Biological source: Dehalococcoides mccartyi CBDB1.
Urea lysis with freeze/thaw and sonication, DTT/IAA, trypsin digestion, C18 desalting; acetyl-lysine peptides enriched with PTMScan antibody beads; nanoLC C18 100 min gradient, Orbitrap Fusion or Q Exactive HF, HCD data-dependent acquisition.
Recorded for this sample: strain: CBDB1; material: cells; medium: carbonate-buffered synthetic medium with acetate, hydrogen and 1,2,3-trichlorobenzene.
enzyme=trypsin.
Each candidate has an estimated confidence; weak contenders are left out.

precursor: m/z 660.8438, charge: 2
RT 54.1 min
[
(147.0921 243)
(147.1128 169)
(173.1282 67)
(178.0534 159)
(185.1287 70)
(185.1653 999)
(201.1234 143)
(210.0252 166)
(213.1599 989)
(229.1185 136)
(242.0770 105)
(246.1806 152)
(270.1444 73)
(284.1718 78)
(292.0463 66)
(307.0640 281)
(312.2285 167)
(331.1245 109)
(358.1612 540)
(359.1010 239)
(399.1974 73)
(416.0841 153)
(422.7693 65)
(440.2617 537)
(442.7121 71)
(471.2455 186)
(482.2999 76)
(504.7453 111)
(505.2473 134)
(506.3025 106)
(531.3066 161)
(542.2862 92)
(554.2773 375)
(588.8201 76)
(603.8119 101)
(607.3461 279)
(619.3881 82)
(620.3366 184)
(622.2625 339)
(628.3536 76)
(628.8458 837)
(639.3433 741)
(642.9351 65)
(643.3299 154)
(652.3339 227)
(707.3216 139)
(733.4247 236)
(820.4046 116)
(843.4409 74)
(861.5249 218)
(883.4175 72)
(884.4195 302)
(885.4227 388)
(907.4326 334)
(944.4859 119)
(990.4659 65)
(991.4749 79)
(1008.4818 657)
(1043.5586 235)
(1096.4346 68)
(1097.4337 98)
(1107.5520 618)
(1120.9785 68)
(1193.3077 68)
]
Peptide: [+43.0058]-TDAEKNLLM[+15.9949]VK, probability 0.40; alternatively anything else, probability 0.60
Fragment annotation: 147.1128: y1+ | 246.1806: y2+ | 506.3025: y4+ | 619.3881: y5+ | 733.4247: y6+ | 861.5249: y7+ | 531.3066: y9++ | 588.8201: y10++ | 331.1245: b3+ | 242.0770: b2-H2O+ | 399.1974: b7-H2O++ | 628.8458: p-CH4SO++ | 652.3339: p-NH3++